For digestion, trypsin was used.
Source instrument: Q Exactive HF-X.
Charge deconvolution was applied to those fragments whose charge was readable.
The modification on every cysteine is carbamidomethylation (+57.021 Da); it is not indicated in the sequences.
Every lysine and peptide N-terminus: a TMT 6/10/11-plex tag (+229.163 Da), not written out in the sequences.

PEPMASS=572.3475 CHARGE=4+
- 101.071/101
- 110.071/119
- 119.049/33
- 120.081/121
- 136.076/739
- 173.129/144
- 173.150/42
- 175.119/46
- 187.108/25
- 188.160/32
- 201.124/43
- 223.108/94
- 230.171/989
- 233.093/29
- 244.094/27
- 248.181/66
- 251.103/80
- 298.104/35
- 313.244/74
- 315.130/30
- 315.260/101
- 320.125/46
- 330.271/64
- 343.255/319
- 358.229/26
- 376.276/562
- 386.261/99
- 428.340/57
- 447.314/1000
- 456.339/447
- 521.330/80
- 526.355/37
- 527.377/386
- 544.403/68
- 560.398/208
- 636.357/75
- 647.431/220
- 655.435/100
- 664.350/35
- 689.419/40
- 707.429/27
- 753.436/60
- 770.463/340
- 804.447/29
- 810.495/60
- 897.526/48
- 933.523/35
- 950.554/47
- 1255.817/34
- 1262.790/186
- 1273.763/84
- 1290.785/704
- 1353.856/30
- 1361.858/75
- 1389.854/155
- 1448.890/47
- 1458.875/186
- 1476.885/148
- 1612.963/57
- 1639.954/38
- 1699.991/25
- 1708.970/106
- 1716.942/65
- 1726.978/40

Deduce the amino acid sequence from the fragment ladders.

The precursor at m/z 572.3475, charge 4+, has a neutral mass of 2285.361 Da.

The y ions, taken from the C-terminus, build up from water plus a proton (19.018):
y1 376.276: +357.258 = K(+229.16)
y2 447.314: +71.038 = A
y3 560.398: +113.084 = L/I
y4 647.431: +87.033 = S
y5 810.495: +163.064 = Y
y6 897.526: +87.031 = S
y8 1353.856: +456.330 = a gap (could be K(+229.16) + V, in either order)
The gap from the last y ion to the whole peptide (MH+) is 932.51, which corresponds to a gap, left open

b ladder, starting at 1.007 for a proton, read from the N-terminus:
b1 343.255: +342.248 = L/I with the terminal +229.16
b2 456.339: +113.084 = L/I
b3 527.377: +71.038 = A
b4 655.435: +128.058 = Q
b5 770.463: +115.028 = D
b6 933.523: +163.060 = Y
b7 1290.785: +357.262 = K(+229.16)
b8 1389.854: +99.069 = V
b9 1476.885: +87.031 = S
b10 1639.954: +163.069 = Y
b11 1726.978: +87.024 = S
The whole peptide (MH+ - H2O) lies 541.38 above the last b ion, matching a gap, left open

Matched peptide: LIAQDYKVSYSLAK. Calculated mass: 2285.360 Da. The mass differences alone cannot distinguish L from I.

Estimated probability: 99%
Fragment matches:
- 376.276: y1+
- 447.314: y2+
- 560.398: y3+
- 647.431: y4+
- 810.495: y5+
- 897.526: y6+
- 1353.856: y8+
- 343.255: b1+
- 456.339: b2+
- 527.377: b3+
- 655.435: b4+
- 770.463: b5+
- 933.523: b6+
- 1290.785: b7+
- 1389.854: b8+
- 1476.885: b9+
- 1639.954: b10+
- 1726.978: b11+
- 753.436: b5-NH3+
- 1273.763: b7-NH3+
- 1458.875: b9-H2O+
- 1708.970: b11-H2O+
- 315.260: a1+
- 428.340: a2+
- 1262.790: a7+
- 1361.858: a8+
- 1448.890: a9+
- 173.129: internal SL-CO
- 187.108: internal VS
- 201.124: internal SL
- 223.108: internal SY-CO
- 233.093: internal SY-H2O
- 244.094: internal QD
- 251.103: internal SY
- 315.130: internal AQD
- 521.330: internal YK
- 636.357: internal DYK
- 707.429: internal YKVS
- 101.071: Imm-Q
- 136.076: Imm-Y
- 230.171: whole tag